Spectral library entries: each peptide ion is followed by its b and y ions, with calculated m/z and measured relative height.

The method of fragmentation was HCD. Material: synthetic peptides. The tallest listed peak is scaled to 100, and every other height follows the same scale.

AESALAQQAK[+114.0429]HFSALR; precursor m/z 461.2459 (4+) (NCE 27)
175.119 8 "y1"
201.087 36 "b2"
288.119 7 "b3"
288.203 3 "y2"
359.240 5 "y3"
365.703 5 "y6²⁺"
446.272 12 "y4"
457.581 9 "y11³⁺"
472.240 5 "b5"
486.772 15 "y7²⁺"
495.276 26 "y12³⁺"
518.955 6 "y13³⁺"
522.291 25 "y8²⁺"
547.966 21 "y14³⁺"
586.320 26 "y9²⁺"
593.341 15 "y5"
650.349 26 "y10²⁺"
685.868 100 "y11²⁺"
730.399 16 "y6"
742.410 44 "y12²⁺"
777.929 4 "y13²⁺"

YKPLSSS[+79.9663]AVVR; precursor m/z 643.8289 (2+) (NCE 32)
175.119 15 "y1"
274.187 6 "y2"
292.166 43 "b2"
373.256 6 "y3"
444.293 11 "y4"
498.250 80 "y9²⁺"
562.297 8 "y10²⁺"
611.291 3 "y5"
698.323 4 "y6"
785.355 36 "y7"
995.492 100 "y9"

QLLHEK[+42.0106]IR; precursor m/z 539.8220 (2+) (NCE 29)
175.119 21 "y1"
242.150 30 "b2"
288.203 9 "y2"
355.234 17 "b3"
362.709 79 "y5²⁺"
419.251 46 "y6²⁺"
458.309 28 "y3"
475.793 15 "y7²⁺"
492.293 2 "b4"
587.351 76 "y4"
621.336 4 "b5"
724.410 100 "y5"
791.441 2 "b6"
837.494 92 "y6"
904.525 2 "b7"
950.578 6 "y7"

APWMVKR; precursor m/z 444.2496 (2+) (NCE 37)
169.097 13 "b2"
175.119 39 "y1"
303.214 8 "y2"
355.176 4 "b3"
360.205 6 "y5²⁺"
402.282 20 "y3"
408.731 18 "y6²⁺"
533.323 84 "y4"
719.402 100 "y5"
816.455 10 "y6"

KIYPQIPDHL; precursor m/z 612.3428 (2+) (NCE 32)
132.102 2 "y1"
242.186 10 "b2"
269.161 30 "y2"
384.188 6 "y3"
405.250 26 "b3"
410.222 19 "y7²⁺"
481.241 100 "y4"
491.753 12 "y8²⁺"
546.795 6 "b9²⁺"
594.325 21 "y5"
630.361 2 "b5"
722.383 6 "y6"
743.445 13 "b6"
819.436 73 "y7"
955.525 13 "b8"
982.499 40 "y8"
1092.584 1 "b9"
1095.583 6 "y9"

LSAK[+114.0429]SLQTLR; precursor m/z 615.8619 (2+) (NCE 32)
175.119 18 "y1"
201.123 11 "b2"
288.203 6 "y2"
389.251 17 "y3"
480.285 20 "y7²⁺"
514.298 6 "b4"
515.804 15 "y8²⁺"
517.309 18 "y4"
559.320 16 "y9²⁺"
601.330 3 "b5"
630.393 20 "y5"
717.425 100 "y6"
943.521 3 "b8"
959.563 25 "y7"
1030.600 23 "y8"
1117.632 12 "y9"

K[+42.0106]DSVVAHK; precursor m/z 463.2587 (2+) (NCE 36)
147.113 37 "y1"
284.172 100 "y2"
286.140 62 "b2"
355.209 60 "y3"
373.172 36 "b3"
454.277 31 "y4"
472.240 12 "b4"
553.346 10 "y5"
640.378 48 "y6"
755.405 52 "y7"

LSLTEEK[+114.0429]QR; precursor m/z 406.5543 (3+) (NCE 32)
175.119 27 "y1"
201.123 50 "b2"
303.178 41 "y2"
452.728 13 "y6²⁺"
544.298 3 "b5"
545.315 37 "y3"
674.358 67 "y4"
803.401 64 "y5"
904.448 100 "y6"

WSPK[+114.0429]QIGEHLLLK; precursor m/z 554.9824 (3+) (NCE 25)
147.113 4 "y1"
260.197 3 "y2"
274.119 16 "b2"
312.216 2 "y5²⁺"
371.188 3 "b5²⁺"
373.281 1 "y3"
405.248 2 "y7²⁺"
461.790 2 "y8²⁺"
486.365 1 "y4"
525.819 1 "y9²⁺"
613.309 1 "b4"
623.424 2 "y5"
645.833 1 "b10²⁺"
646.888 2 "y10²⁺"
695.414 100 "y11²⁺"
702.375 5 "b11²⁺"
738.930 24 "y12²⁺"
741.368 4 "b5"
752.466 2 "y6"
758.917 7 "b12²⁺"
809.488 9 "y7"
922.572 3 "y8"
1050.631 1 "y9"

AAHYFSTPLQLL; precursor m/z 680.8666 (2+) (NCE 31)
132.102 23 "y1"
143.081 2 "b2"
245.186 97 "y2"
280.140 32 "b3"
373.245 11 "y3"
389.680 3 "b7²⁺"
438.206 64 "b8²⁺"
443.204 40 "b4"
494.748 24 "b9²⁺"
558.777 24 "b10²⁺"
583.381 21 "y5"
590.272 47 "b5"
615.319 13 "b11²⁺"
677.304 23 "b6"
778.352 100 "b7"
875.405 4 "b8"
988.489 70 "b9"
1116.547 87 "b10"
1229.631 4 "b11"

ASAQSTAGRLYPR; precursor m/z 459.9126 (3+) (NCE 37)
159.076 24 "b2"
175.119 15 "y1"
272.172 15 "y2"
352.714 2 "y5²⁺"
381.224 10 "y6²⁺"
416.743 15 "y7²⁺"
435.235 9 "y3"
467.267 19 "y8²⁺"
510.783 100 "y9²⁺"
548.319 13 "y4"
574.812 58 "y10²⁺"
602.309 3 "b12²⁺"
610.331 64 "y11²⁺"
653.847 34 "y12²⁺"
1020.559 1 "y9"

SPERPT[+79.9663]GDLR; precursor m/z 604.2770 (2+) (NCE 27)
175.119 3 "y1"
288.203 100 "y2"
447.713 3 "y7²⁺"
460.251 15 "y4"
470.236 6 "b4"
512.235 3 "y8²⁺"
738.318 3 "y6"
748.303 3 "b6"
920.351 53 "b8"

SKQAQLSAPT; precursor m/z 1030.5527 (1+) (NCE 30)
216.134 8 "b2"
217.118 14 "y2"
288.155 5 "y3"
344.193 16 "b3"
415.230 16 "b4"
543.289 22 "b5"
656.373 43 "b6"
743.405 29 "b7"
814.442 100 "b8"

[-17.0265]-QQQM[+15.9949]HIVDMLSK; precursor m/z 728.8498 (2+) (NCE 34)
147.113 63 "y1"
234.145 100 "y2"
240.098 20 "b2"
347.229 30 "y3"
368.156 34 "b3"
471.758 6 "y8²⁺"
478.269 31 "y4"
490.219 8 "b8²⁺"
515.192 8 "b4"
593.296 21 "y5"
652.251 33 "b5"
673.334 14 "y11²⁺"
692.365 39 "y6"
765.335 24 "b6"
805.449 18 "y7"
864.403 14 "b7"
942.508 17 "y8"
979.430 40 "b8"
1110.471 22 "b9"